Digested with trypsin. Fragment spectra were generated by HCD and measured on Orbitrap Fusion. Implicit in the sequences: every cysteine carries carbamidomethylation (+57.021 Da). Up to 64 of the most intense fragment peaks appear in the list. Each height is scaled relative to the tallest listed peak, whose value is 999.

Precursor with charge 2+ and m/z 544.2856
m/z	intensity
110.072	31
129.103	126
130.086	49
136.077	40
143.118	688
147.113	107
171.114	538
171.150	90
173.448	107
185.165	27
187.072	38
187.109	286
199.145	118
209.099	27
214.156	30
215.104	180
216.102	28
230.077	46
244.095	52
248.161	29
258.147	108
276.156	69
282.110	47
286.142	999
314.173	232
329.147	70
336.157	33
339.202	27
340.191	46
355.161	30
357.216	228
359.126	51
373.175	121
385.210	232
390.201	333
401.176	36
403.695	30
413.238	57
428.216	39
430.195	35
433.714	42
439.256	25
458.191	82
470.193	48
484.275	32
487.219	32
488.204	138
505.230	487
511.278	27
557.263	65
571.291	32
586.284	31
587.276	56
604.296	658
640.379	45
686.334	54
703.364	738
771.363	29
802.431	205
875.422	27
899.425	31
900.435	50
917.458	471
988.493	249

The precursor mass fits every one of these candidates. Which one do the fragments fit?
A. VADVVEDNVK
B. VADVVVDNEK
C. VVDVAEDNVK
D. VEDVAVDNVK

It's B: VADVVVDNEK. Looking at matched b and y ions, we get 10 for A, 13 for B, 7 for C and 2 for D.

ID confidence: near certain
Matched peaks:
* 129.10 = y1-H2O
* 130.09 = y1-NH3
* 143.12 = a2
* 147.11 = y1
* 171.11 = b2
* 171.15 = int(VV-CO)
* 187.07 = int(AD)
* 187.11 = int(DV-CO)
* 199.15 = int(VV)
* 215.10 = int(DV)
* 230.08 = int(DN)
* 244.10 = int(NE)
* 258.15 = a3
* 276.16 = y2
* 286.14 = b3
* 314.17 = int(DVV)
* 329.15 = int(VDN)
* 357.22 = a4
* 373.18 = y3-NH3
* 385.21 = b4
* 390.20 = y3
* 413.24 = int(DVVV)
* 428.22 = int(VVDN)
* 458.19 = int(VDNE)
* 484.28 = b5
* 487.22 = y4-H2O
* 488.20 = y4-NH3
* 505.23 = y4
* 586.28 = y5-H2O
* 587.28 = y5-NH3
* 604.30 = y5
* 686.33 = y6-NH3
* 703.36 = y6
* 802.43 = y7
* 900.44 = y8-NH3
* 917.46 = y8
* 988.49 = y9